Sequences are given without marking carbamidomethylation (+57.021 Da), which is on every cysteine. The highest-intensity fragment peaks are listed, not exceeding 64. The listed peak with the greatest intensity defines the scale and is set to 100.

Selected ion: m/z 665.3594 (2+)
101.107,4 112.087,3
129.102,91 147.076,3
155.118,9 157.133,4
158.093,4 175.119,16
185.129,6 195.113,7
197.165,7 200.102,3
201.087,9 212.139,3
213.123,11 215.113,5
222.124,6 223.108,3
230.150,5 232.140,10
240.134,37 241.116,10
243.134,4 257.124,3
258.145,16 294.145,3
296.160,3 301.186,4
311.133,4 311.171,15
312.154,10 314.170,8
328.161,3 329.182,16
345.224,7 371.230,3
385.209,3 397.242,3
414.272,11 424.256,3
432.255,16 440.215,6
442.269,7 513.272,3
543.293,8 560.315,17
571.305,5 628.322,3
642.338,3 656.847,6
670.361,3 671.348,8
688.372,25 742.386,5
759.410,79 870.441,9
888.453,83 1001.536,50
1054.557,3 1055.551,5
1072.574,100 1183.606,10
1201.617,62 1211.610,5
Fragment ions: 175.119 -> y1+, 232.140 -> y2+, 345.224 -> y3+, 432.255 -> y4+, 560.315 -> y5+, 688.372 -> y6+, 759.410 -> y7+, 888.453 -> y8+, 1001.536 -> y9+, 1072.574 -> y10+, 1201.617 -> y11+, 258.145 -> b2+, 329.182 -> b3+, 442.269 -> b4+, 571.305 -> b5+, 158.093 -> y1-NH3+, 215.113 -> y2-NH3+, 543.293 -> y5-NH3+, 670.361 -> y6-H2O+, 671.348 -> y6-NH3+, 742.386 -> y7-NH3+, 870.441 -> y8-H2O+, 1054.557 -> y10-H2O+, 1055.551 -> y10-NH3+, 1183.606 -> y11-H2O+, 240.134 -> b2-H2O+, 241.116 -> b2-NH3+, 311.171 -> b3-H2O+, 312.154 -> b3-NH3+, 424.256 -> b4-H2O+, 101.107 -> a1+, 230.150 -> a2+, 301.186 -> a3+, 414.272 -> a4+, 656.847 -> prec-NH3++, 157.133 -> int AL-CO, 185.129 -> int AL, 200.102 -> int AQ, 201.087 -> int EA, 243.134 -> int LE, 257.124 -> int QQ, 296.160 -> int EAL-H2O, 314.170 -> int EAL, 328.161 -> int AQQ, 385.209 -> int ALEA, 112.087 -> imm. R-NH3
Top hit: KEALEAQQSLGR, probability 99%
Formula: C55H96N18O20; Error: -0.4 ppm

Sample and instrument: Experimental condition: run type: standard. For these spectra the fragmentation method was HCD. Sample: chemically synthesised peptides.